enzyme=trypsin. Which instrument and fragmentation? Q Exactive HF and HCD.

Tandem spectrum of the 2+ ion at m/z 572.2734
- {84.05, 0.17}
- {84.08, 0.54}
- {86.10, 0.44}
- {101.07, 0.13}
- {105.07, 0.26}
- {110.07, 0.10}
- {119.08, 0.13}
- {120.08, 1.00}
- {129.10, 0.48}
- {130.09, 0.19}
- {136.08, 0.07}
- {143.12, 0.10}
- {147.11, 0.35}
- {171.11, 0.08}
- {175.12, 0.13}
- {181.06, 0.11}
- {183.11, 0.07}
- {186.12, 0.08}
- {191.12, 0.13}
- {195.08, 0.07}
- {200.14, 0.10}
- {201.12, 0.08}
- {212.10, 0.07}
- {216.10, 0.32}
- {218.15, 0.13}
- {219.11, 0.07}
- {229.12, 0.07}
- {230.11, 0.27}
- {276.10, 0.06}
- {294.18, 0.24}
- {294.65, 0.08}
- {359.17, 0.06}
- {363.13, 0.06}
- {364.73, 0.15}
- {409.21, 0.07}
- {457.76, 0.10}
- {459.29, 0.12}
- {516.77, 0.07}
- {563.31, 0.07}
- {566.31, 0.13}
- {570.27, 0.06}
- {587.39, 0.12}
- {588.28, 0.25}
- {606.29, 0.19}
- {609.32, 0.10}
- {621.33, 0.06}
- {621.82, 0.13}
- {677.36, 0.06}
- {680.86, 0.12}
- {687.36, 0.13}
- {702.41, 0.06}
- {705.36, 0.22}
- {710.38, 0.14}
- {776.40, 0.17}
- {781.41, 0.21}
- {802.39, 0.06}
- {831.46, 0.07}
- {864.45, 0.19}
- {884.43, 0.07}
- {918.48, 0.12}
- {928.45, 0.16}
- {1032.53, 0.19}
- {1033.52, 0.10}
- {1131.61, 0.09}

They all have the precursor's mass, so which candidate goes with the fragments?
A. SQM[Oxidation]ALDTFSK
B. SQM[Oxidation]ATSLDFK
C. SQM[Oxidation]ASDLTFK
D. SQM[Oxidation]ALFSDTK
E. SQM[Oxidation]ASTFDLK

Best fit: B
Matched ions (b and y): 6 for A, 9 for B, 7 for C, 6 for D and 6 for E.

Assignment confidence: firm, 99%
Peak identities:
84.05: Imm-Q-NH3
84.08: Imm-K-NH3
86.10: Imm-L/I
101.07: Imm-Q
120.08: Imm-F
129.10: y1-H2O+
130.09: y1-NH3+
147.11: y1+
216.10: b2+
294.18: y2+
363.13: b3+
409.21: y3+
609.32: y5+
710.38: y6+
781.41: y7+
864.45: y8-CH4SO+
928.45: y8+